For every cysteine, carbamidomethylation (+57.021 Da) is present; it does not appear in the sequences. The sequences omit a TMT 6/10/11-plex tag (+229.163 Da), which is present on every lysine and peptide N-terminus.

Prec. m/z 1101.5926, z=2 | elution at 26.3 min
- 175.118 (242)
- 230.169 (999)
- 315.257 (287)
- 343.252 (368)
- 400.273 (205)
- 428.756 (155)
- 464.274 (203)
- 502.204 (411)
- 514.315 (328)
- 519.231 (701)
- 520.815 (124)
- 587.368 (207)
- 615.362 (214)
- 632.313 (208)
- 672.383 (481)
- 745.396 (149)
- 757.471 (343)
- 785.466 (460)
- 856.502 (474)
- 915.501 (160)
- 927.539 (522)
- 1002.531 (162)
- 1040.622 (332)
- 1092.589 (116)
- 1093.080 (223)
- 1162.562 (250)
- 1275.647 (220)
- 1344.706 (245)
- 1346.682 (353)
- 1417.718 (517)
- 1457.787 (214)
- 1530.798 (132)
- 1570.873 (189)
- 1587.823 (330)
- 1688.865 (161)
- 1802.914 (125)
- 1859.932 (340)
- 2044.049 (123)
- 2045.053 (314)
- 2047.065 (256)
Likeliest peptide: LGNTGIAALCSGLLLPSCR, 0.99
Elemental formula: C91[13C]4H165N26[15N]O28S2; Monoisotopic mass: 2201.1863 Da; Precursor error: -7.1 ppm; Intensity explained: 90%; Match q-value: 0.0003
Annotation: y1 (175.118), cleaved tag (230.169), a1 (315.257), b1 (343.252), b2 (400.273), y4-NH3 (502.204), b3 (514.315), y4 (519.231), a4 (587.368), b4 (615.362), y5 (632.313), b5 (672.383), y6 (745.396), a6 (757.471), b6 (785.466), b7 (856.502), y8 (915.501), b8 (927.539), y9 (1002.531), b9 (1040.622), precursor-H2O^2 (1092.589), precursor-NH3^2 (1093.080), y10 (1162.562), y11 (1275.647), b12 (1344.706), y12 (1346.682), y13 (1417.718), b13 (1457.787), y14 (1530.798), b14 (1570.873), y15 (1587.823), y16 (1688.865), y17 (1802.914), y18 (1859.932)

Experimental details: Protease used: trypsin. Precursor fragmentation: HCD.